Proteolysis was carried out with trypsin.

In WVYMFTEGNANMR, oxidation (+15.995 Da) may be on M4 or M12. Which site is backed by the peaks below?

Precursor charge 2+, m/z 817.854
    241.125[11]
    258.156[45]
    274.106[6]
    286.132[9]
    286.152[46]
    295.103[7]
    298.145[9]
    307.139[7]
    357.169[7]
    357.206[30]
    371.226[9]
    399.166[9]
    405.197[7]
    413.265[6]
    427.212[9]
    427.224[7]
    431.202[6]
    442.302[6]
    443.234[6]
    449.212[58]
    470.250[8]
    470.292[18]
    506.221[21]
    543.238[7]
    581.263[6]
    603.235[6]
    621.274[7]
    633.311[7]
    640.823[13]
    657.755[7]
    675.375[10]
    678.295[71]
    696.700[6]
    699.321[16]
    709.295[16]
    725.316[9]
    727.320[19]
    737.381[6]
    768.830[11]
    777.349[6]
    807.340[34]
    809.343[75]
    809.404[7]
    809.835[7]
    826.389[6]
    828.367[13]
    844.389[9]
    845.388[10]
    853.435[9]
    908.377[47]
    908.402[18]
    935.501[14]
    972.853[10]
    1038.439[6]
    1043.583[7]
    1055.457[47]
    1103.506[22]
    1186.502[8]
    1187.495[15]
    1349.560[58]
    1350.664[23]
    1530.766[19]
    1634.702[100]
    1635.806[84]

The evidence from y6 at 678.295, y8 at 908.377 and y9 at 1055.457 fits M12 and not M4. The modification lies on M12, hence WVYMFTEGNANM(+15.99)R.

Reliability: confident
Interpreted peaks: 1634.702: precursor; 809.343: precursor-17^2; 678.295: y6; 449.212: b3; 1349.560: y11; 908.377: y8; 1055.457: y9; 286.152: b2; 258.156: a2; 807.340: y7; 727.320: b5; 828.367: b6; 844.389: y8-64; 1186.502: y10; 621.274: y5; 431.202: b3-18; 1038.439: y9-17; 443.234: y4-64